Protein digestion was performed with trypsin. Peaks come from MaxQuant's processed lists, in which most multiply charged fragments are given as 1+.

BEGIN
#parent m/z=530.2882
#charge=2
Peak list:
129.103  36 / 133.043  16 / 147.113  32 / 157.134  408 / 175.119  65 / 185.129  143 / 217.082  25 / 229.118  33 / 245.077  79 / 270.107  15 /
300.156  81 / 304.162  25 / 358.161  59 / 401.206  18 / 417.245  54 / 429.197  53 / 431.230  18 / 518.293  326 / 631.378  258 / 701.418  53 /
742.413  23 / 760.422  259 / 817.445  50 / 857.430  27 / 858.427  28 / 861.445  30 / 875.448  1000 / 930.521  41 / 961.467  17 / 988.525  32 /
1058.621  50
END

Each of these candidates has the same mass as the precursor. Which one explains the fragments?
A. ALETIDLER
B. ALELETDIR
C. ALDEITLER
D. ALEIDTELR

Answer: C

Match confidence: secure
Identified fragments: [(175.119, "y1"), (304.162, "y2"), (417.245, "y3"), (518.293, "y4"), (631.378, "y5"), (760.422, "y6"), (875.448, "y7"), (988.525, "y8"), (185.129, "b2"), (300.156, "b3"), (429.197, "b4"), (742.413, "y6-H2O"), (857.430, "y7-H2O"), (858.427, "y7-NH3"), (157.134, "a2"), (401.206, "a4"), (217.082, "internal DE-CO"), (229.118, "internal LD"), (245.077, "internal DE"), (358.161, "internal LDE")]